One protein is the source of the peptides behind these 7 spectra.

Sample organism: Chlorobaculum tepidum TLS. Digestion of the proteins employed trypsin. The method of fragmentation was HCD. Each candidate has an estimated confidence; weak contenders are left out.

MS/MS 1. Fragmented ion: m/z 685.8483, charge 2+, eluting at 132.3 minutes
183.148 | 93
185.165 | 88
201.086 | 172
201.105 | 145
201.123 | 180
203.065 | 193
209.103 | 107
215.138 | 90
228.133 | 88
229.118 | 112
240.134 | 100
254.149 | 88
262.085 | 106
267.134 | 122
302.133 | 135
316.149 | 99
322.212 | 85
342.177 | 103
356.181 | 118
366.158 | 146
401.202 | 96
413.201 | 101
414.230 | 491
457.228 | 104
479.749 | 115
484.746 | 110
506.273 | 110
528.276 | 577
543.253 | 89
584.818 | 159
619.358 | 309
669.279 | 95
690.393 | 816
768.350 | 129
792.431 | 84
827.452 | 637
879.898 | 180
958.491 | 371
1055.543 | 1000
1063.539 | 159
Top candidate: SDIPMHALSMLR
Conf.: almost certain, 99%
Also possible: none
Labelled peaks:
1055.54: y(9)
690.39: y(6)
827.45: y(7)
528.28: y(9)²⁺
414.23: y(7)²⁺
958.49: y(8)
619.36: y(5)
203.07: b(2)
201.12: LS internal
584.82: y(10)²⁺
366.16: PMH internal
479.75: y(8)²⁺
229.12: DI internal
506.27: y(4)
209.10: HA internal
413.20: b(4)
316.15: b(3)

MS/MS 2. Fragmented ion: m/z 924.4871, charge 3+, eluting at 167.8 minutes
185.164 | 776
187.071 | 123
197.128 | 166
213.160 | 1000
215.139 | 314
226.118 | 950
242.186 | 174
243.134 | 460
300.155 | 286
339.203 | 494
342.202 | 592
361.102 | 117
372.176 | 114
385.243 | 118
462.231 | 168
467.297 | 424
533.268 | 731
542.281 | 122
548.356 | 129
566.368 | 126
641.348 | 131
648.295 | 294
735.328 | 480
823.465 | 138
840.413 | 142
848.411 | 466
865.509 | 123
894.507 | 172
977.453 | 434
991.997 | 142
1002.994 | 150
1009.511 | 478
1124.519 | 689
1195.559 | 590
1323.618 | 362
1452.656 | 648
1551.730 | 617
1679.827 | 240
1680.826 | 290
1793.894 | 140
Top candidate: VLEIEGLPQLKVEQAFELSDASAER
Conf.: almost certain, 99%
Also possible: none
Labelled peaks:
213.16: b(2)
226.12: PQ internal
185.16: a(2)
533.27: y(5)
1124.52: y(10)
1452.66: y(13)
1551.73: y(14)
342.20: b(3)
1195.56: y(11)
339.20: LPQ internal
735.33: y(7)
1009.51: y(18)²⁺
848.41: y(8)
243.13: LE internal
977.45: y(9)
467.30: PQLK internal
1323.62: y(12)
215.14: LE-CO internal
648.30: y(6)
1680.83: y(15)+i
300.16: IEG internal
1679.83: y(15)
242.19: LK internal
462.23: y(4)
840.41: y(15)²⁺
641.35: b(6)
566.37: PQLKV internal
187.07: EG internal
372.18: EIE internal

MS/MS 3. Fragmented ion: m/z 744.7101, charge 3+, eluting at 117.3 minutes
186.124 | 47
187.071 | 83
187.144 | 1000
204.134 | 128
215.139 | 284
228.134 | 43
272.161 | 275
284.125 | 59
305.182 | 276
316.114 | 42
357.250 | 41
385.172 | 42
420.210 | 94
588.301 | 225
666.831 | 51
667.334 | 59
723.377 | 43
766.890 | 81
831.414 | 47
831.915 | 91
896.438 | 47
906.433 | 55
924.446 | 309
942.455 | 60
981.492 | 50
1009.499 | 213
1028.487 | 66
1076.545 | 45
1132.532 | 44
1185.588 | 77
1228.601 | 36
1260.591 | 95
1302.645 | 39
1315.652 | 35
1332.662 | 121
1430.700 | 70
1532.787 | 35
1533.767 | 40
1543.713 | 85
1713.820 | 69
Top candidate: TLGLGEESIFSRPEQPADTGK
Conf.: almost certain, 99%
Also possible: none
Labelled peaks:
187.14: a(2)
924.45: y(17)²⁺
215.14: b(2)
305.18: y(3)
272.16: b(3)
588.30: y(6)
1009.50: y(19)²⁺
204.13: y(2)
1332.66: y(12)
420.21: y(4)
831.92: y(15)²⁺+i
187.07: GE internal
766.89: y(14)²⁺
1185.59: y(11)
942.46: y(9)
284.13: PAD internal
667.33: y(12)²⁺+i
666.83: y(12)²⁺
831.41: y(15)²⁺
186.12: y(2)-H2O
723.38: y(13)²⁺
228.13: GLG internal
385.17: PADT internal
316.11: GEE internal
1532.79: y(14)

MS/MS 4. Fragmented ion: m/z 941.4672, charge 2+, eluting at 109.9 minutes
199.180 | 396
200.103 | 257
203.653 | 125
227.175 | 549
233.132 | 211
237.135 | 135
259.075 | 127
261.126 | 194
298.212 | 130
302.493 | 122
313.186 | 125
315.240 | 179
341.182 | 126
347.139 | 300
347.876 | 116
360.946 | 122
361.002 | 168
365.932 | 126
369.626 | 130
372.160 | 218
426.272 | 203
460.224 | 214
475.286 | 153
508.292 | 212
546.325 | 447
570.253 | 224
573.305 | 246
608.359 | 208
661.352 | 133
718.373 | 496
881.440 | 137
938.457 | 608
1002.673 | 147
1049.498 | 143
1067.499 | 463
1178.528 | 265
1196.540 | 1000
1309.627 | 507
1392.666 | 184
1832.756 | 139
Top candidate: LLAQM(+15.99)IEEGYGDANTIK
Conf.: almost certain, 99%
Also possible: none
Labelled peaks:
1196.54: y(11)
938.46: y(9)
227.18: b(2)
1309.63: y(12)
718.37: y(7)
1067.50: y(10)
546.33: y(5)
199.18: a(2)
347.14: AQM(+15.99) internal
1178.53: y(11)-H2O
200.10: AQ internal
573.31: b(5)
460.22: LAQM(+15.99) internal
233.13: M(+15.99)I-CO internal
426.27: b(4)
261.13: M(+15.99)I internal
1392.67: y(13)-CH4SO
475.29: y(4)
1049.50: y(10)-H2O
881.44: y(8)
661.35: y(6)
298.21: b(3)
313.19: LAQ internal

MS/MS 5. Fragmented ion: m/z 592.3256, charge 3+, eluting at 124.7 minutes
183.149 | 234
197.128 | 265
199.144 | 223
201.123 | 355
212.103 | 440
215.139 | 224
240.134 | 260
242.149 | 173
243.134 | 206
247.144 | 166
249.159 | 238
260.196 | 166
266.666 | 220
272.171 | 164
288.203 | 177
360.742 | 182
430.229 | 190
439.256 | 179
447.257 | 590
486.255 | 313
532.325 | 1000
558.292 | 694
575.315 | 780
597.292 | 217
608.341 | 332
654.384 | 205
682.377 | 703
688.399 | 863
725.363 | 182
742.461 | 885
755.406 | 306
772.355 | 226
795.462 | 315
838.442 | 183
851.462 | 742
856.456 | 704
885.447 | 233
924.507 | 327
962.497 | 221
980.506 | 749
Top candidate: LDKEPVIEYLQSNVK
Conf.: almost certain, 99%
Also possible: none
Labelled peaks:
688.40: y(6)
575.32: y(5)
980.51: y(8)
851.46: y(7)
682.38: b(6)
558.29: y(5)-NH3
447.26: y(4)
201.12: a(2)
924.51: b(8)
795.46: b(7)
486.26: b(4)
197.13: PV internal
215.14: IE-CO internal
962.50: y(8)-H2O
243.13: IE internal
654.38: a(6)
430.23: y(4)-NH3
439.26: EPVI internal
242.15: LQ internal

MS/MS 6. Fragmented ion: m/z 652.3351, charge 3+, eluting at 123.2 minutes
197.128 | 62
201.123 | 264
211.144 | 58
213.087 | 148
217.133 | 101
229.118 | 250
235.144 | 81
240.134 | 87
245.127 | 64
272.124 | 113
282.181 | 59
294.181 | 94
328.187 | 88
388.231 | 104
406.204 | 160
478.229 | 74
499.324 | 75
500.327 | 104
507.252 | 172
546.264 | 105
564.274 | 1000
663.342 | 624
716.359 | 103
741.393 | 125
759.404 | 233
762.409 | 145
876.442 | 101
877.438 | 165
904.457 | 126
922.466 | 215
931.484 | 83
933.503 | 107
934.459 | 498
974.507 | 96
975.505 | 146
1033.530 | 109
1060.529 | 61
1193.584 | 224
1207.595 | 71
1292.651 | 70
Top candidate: EKGYPLAYVGDVVGTGSSR
Conf.: almost certain, 99%
Also possible: none
Labelled peaks:
564.27: y(6)
663.34: y(7)
934.46: y(10)
759.40: b(7)
1193.58: b(11)
922.47: b(8)
507.25: y(5)
877.44: y(9)
406.20: y(4)
762.41: y(8)
904.46: b(8)-H2O
741.39: b(7)-H2O
272.12: VGD internal
1033.53: y(11)
546.26: y(6)-H2O
716.36: b(14)-NH3²⁺
240.13: b(2)-H2O
478.23: b(4)
1292.65: b(12)
245.13: y(2)-NH3
282.18: PLA internal
211.14: PL internal

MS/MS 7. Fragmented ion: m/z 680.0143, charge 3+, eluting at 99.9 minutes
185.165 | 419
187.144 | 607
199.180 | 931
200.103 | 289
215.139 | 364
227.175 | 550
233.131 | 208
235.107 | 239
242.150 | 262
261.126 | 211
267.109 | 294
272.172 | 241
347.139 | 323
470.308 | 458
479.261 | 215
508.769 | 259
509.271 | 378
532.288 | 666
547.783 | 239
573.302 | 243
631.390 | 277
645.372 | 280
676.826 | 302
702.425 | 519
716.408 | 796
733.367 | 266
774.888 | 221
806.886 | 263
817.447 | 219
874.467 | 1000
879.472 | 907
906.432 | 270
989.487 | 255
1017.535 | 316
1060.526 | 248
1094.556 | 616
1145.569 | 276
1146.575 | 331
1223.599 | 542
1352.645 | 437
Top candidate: LLAQM(+15.99)IEEGYGDANTIKR
Conf.: almost certain, 99%
Also possible: none
Labelled peaks:
874.47: y(8)
199.18: a(2)
1094.56: y(10)
187.14: TI-CO internal
227.18: b(2)
1223.60: y(11)
702.43: y(6)
1352.65: y(12)
215.14: TI internal
347.14: AQM(+15.99) internal
676.83: y(12)²⁺
200.10: AQ internal
631.39: y(5)
906.43: y(16)²⁺
733.37: y(13)²⁺
806.89: y(14)²⁺
573.30: b(5)
547.78: y(10)²⁺
774.89: y(14)-CH4SO²⁺
817.45: y(7)
261.13: M(+15.99)I internal
233.13: M(+15.99)I-CO internal

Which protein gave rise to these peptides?
Aconitate hydratase B (acn, Q8KEY9).

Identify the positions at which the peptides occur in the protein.
SDIPMHALSMLR (195-206), EKGYPLAYVGDVVGTGSSR (221-239), TLGLGEESIFSRPEQPADTGK (351-371), VLEIEGLPQLKVEQAFELSDASAER (569-593), LDKEPVIEYLQSNVK (602-616), LLAQMIEEGYGDANTIK (617-633), LLAQMIEEGYGDANTIKR (617-634).

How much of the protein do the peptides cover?
13% of the sequence (110 out of 854 residues).